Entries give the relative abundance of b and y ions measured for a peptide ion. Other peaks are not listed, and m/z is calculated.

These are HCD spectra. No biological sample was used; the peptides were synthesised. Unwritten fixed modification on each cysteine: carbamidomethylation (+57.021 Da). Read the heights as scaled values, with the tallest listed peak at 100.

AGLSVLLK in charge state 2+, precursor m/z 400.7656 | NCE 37
129.066[38] b2; 147.113[100] y1; 242.150[14] b3; 260.197[100] y2; 329.182[6] b4; 373.281[58] y3; 472.349[18] y4; 559.381[56] y5;
672.465[7] y6; 729.487[16] y7

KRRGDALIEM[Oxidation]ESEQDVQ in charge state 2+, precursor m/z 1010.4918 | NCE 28
147.076[6] y1; 441.304[15] b3; 489.230[5] y4; 613.353[30] b5; 658.343[10] b11 2+; 766.380[12] b13 2+; 830.410[8] b14 2+; 887.923[100] b15 2+;
937.457[20] b16 2+; 946.444[16] y16 2+; 1039.601[12] b9

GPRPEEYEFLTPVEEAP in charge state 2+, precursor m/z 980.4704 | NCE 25
116.071[9] y1; 187.108[20] y2; 544.261[22] y5; 641.314[37] y6; 742.362[15] y7; 822.899[19] b14 2+; 887.420[28] b15 2+; 922.939[100] b16 2+;
958.427[15] b8; 1218.579[21] b10; 1319.627[89] b11; 1515.748[13] b13

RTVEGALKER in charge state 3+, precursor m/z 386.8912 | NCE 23
175.119[37] y1; 216.632[14] y3 2+; 243.637[10] b4 2+; 273.174[43] y4 2+; 304.162[24] y2; 307.666[7] b6 2+; 308.692[14] y5 2+; 337.203[100] y6 2+;
357.224[20] b3; 432.257[82] y3; 486.267[61] b4; 492.777[33] b9 2+; 501.783[11] y9 2+; 543.289[61] b5; 545.341[41] y4; 614.326[87] b6;
673.399[15] y6; 727.410[27] b7

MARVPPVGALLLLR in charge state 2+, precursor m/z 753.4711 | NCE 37
175.119[60] y1; 203.085[9] b2; 288.203[4] y2; 359.186[66] b3; 401.287[4] y3; 404.729[4] b8 2+; 440.247[23] b9 2+; 458.254[13] b4;
476.321[5] y9 2+; 496.789[13] b10 2+; 524.847[34] y10 2+; 553.331[6] b11 2+; 652.432[7] y12 2+; 755.514[13] y7; 808.450[7] b8; 854.582[4] y8;
879.487[25] b9; 951.635[17] y9; 992.571[18] b10; 1048.688[100] y10; 1105.655[13] b11; 1147.756[21] y11; 1218.739[11] b12; 1303.857[9] y12;
1331.823[5] b13

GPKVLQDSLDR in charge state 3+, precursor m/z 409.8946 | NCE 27
155.081[9] b2; 175.119[38] y1; 202.119[2] y3 2+; 245.635[4] y4 2+; 248.168[5] b5 2+; 283.176[14] b3; 290.146[45] y2; 312.197[8] b6 2+;
367.177[1] y6 2+; 369.711[6] b7 2+; 382.245[49] b4; 403.230[52] y3; 413.227[1] b8 2+; 490.262[70] y4; 495.329[48] b5; 537.301[6] y9 2+;
585.828[1] y10 2+; 605.289[100] y5; 623.388[8] b6; 733.348[5] y6; 738.414[7] b7; 825.446[2] b8; 846.432[2] y7; 945.500[1] y8